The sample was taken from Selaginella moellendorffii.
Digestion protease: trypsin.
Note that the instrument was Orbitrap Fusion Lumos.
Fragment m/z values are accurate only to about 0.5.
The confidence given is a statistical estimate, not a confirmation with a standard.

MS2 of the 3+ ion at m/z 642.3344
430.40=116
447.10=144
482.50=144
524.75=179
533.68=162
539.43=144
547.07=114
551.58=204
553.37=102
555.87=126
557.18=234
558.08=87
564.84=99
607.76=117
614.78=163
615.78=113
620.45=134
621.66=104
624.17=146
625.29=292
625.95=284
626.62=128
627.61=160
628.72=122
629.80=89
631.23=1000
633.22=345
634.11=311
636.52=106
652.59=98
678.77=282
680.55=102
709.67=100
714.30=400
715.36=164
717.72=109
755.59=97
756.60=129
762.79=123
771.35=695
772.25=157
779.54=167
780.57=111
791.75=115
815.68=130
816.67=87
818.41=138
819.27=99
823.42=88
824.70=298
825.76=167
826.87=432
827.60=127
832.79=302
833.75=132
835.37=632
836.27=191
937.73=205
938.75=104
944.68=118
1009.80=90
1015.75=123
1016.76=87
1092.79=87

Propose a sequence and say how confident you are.
QQQNAQVIAEYLASHPK
P(correct): 0.99

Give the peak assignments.
539.43 (y5), 564.84 (y10++), 714.30 (y13++), 771.35 (y14++), 835.37 (y15++), 555.87 (b10++ or y10-H2O++), 636.52 (precursor-H2O+++)

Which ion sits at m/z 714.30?
The annotation at m/z 714.30 is y13++, which stands for the last 13 residues (AQVIAEYLASHPK), charge 2+.

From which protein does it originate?
Cystathionine beta-lyase, chloroplastic (SELMODRAFT_165967, D8QY45), residues 267 to 283; number of other genes with the same peptide: 1.

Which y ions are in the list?
y5, y10, y13, y14 and y15.

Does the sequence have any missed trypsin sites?
No missed sites.